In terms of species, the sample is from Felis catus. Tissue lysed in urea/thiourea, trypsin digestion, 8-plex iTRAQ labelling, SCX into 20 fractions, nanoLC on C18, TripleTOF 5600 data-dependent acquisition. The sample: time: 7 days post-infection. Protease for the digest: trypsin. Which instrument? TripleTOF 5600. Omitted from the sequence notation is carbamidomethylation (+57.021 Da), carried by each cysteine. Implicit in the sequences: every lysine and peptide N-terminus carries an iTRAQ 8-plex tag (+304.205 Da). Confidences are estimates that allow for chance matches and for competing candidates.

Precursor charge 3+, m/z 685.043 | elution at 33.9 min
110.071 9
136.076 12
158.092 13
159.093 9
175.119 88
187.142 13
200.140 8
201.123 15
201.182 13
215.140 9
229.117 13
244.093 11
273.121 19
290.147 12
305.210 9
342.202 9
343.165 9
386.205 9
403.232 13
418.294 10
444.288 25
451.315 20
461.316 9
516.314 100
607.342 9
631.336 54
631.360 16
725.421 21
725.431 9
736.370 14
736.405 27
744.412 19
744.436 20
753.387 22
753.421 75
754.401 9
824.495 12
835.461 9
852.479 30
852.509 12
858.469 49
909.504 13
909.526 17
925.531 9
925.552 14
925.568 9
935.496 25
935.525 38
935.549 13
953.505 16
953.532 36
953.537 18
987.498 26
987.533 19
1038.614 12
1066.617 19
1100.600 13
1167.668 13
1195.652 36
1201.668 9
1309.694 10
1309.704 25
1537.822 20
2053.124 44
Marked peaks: 175.12: y1, 290.15: y2, 403.23: y3, 516.31: y4, 631.34: y5, 744.44: y6, 858.47: y7, 987.50: y8, 1100.60: y9, 461.32: b1, 753.42: b3, 852.48: b4, 953.54: b5, 1066.62: b6, 1195.65: b7, 1309.70: b8, 1537.82: b10, 158.09: y1-17, 273.12: y2-17, 386.21: y3-17, 607.34: b2-17, 736.41: b3-17, 835.46: b4-17, 935.53: b5-18, 725.42: a3, 824.50: a4, 1167.67: a7, 2053.12: prec, 201.12: internal VT, 215.14: internal TL, 229.12: internal EV, 244.09: internal EN, 342.20: internal IDL, 136.08: imm Y, 305.21: cleaved tag
Proposed peptide: RYEVTLENIDLLDR, probability 99%
Modifications: only the fixed ones; Formula: C83[13C]7H149N24[15N]O29; Calculated mass: 2052.1158 Da; Matched intensity: 68%; Bond coverage: 12 of 13; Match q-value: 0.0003; Species: Felis catus; Measured neutral mass: 2052.107 Da